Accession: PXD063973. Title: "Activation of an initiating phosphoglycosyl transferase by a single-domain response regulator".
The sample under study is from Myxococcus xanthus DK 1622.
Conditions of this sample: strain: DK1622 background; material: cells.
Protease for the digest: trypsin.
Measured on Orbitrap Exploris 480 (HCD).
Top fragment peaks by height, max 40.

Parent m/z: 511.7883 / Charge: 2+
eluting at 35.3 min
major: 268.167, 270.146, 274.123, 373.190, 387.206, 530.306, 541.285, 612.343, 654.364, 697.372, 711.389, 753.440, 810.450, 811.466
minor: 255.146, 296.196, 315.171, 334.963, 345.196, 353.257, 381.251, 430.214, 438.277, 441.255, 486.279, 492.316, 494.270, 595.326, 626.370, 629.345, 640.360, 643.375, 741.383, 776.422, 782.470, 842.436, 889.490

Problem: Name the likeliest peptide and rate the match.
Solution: GPILC[Carbamidomethyl]LVGPP (99%)

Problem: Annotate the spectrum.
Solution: b3 at 268.167; y3 at 270.146; int. LC[Carbamidomethyl] at 274.123; a4 at 353.257; int. C[Carbamidomethyl]LV at 373.190; b4 at 381.251; int. ILC[Carbamidomethyl] at 387.206; int. C[Carbamidomethyl]LVG at 430.214; int. LC[Carbamidomethyl]LV at 486.279; b5 at 541.285; a6 at 626.370; b6 at 654.364; b7 at 753.440; b8 at 810.450; b9-H2O at 889.490

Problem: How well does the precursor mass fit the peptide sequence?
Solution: m/z calculated: 511.7888. Resulting error: -1.0 ppm.

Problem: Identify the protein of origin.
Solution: Lon protease 2 (lon2, P36774), residues 372 to 381 (shared; other genes: 1).

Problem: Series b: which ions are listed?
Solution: b3, b4, b5, b6, b7 and b8.